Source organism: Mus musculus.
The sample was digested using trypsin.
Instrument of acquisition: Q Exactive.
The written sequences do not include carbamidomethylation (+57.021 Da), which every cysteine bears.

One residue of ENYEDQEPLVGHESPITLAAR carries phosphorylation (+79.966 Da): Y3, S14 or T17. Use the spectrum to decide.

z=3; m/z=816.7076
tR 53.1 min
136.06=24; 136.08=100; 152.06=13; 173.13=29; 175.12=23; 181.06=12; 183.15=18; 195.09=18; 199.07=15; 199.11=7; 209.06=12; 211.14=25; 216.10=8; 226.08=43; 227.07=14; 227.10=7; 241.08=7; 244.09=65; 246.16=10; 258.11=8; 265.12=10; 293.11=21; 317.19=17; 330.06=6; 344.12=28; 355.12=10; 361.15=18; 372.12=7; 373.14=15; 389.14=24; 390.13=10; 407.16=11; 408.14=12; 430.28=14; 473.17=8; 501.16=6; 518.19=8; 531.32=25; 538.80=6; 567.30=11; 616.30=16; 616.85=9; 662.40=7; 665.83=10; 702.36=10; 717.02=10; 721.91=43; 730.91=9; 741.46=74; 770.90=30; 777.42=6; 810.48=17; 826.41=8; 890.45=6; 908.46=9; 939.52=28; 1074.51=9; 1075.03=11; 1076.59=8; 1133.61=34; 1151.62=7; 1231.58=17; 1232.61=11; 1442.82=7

The peptide is ENYEDQEPLVGHES(+79.97)PITLAAR; the site is S14. Fits S14, not T17: y(5) at 531.32 and y(7) at 741.46. y(11)++ at 616.30, y(14)++ at 770.90 and y(11) at 1231.58 can be matched with the modification on S14, but not with it on Y3.

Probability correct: 99%
Fragment assignments:
* 136.08 = Imm-Y
* 741.46 = y(7)
* 244.09 = b(2)
* 226.08 = b(2)-H2O
* 721.91 = y(14)-H3PO4++
* 1133.61 = y(11)-H3PO4
* 770.90 = y(14)++
* 939.52 = y(9)-H3PO4
* 531.32 = y(5)
* 211.14 = internal PL
* 389.14 = b(3)-H2O
* 175.12 = y(1)
* 293.11 = internal YE
* 195.09 = internal GH
* 183.15 = internal PL-CO
* 810.48 = y(8)-H3PO4
* 1231.58 = y(11)
* 317.19 = y(3)
* 616.30 = y(11)++
* 373.14 = internal EDQ
* 227.07 = b(2)-NH3
* 430.28 = y(4)
* 408.14 = internal YED
* 567.30 = y(11)-H3PO4++
* 407.16 = b(3)
* 246.16 = y(2)
* 355.12 = internal EDQ-H2O
* 390.13 = b(3)-NH3
* 665.83 = y(12)++
* 265.12 = internal YE-CO
* 908.46 = y(8)
* 1076.59 = y(10)-H3PO4
* 518.19 = b(4)-H2O
* 258.11 = internal QE
* 216.10 = a(2)
* 826.41 = y(15)-H2O++
* 1442.82 = y(14)-H3PO4
* 227.10 = internal EP
* 199.11 = internal EP-CO
* 538.80 = y(10)-H3PO4++
* 890.45 = y(8)-H2O